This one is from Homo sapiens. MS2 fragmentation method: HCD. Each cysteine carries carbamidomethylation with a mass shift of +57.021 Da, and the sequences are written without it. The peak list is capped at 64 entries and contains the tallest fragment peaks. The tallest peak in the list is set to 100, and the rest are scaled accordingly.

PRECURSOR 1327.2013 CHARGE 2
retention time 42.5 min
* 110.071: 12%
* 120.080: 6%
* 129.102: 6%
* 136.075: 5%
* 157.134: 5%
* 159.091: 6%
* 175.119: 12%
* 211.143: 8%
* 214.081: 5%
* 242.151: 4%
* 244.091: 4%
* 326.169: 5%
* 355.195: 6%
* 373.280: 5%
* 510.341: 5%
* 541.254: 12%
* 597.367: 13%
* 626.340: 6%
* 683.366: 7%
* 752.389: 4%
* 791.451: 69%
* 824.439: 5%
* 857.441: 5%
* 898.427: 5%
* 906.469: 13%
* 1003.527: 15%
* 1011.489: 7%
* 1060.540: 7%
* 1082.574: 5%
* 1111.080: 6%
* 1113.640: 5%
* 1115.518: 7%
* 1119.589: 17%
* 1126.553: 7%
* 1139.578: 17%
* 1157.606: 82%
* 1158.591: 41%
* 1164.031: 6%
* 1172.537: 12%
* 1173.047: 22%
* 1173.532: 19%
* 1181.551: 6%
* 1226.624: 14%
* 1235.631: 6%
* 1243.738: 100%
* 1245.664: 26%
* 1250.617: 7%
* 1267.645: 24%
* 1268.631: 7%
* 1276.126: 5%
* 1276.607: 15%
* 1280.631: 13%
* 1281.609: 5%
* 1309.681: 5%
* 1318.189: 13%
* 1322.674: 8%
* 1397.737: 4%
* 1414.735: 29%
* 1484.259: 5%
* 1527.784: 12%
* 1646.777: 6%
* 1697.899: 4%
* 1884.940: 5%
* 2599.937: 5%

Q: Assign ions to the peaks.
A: 373.280 is y3 +LLK; 510.341 is y4 +H; 597.367 is y5 +S; 791.451 is y7 +GH; 906.469 is y8 +N[Deamidated]; 1003.527 is y9 +P; 1060.540 is y10 +G; 1157.606 is y11 +P; 1414.735 is y14 +GLS; 1697.899 is y17 +GLL; 1119.589 is y23^2; 242.151 is b3 +AIG; 626.340 is b7; 683.366 is b8 +G; 1126.553 is b13; 129.102 is y1-H2O; 1139.578 is y11-H2O; 1226.624 is y12-H2O; 1397.737 is y14-NH3; 1111.080 is y23-NH3^2; 752.389 is b9-H2O; 157.134 is a2; 1318.189 is precursor-H2O^2; 211.143 is internal PL; 244.091 is internal GEG; 355.195 is internal SPLG; 110.071 is imm(H)

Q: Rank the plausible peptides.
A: AIGSSPLGSGEGLLGLSPGPN[Deamidated]GHSHLLK
Conf.: secure
Lower-ranked matches: -

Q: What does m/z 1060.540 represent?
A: m/z 1060.540 is labelled y10, which refers to the last 10 residues (GPNGHSHLLK), charge 1+.

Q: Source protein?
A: Ribonucleoprotein PTB-binding 1 (RAVER1, Q8IY67), residues 508 to 535.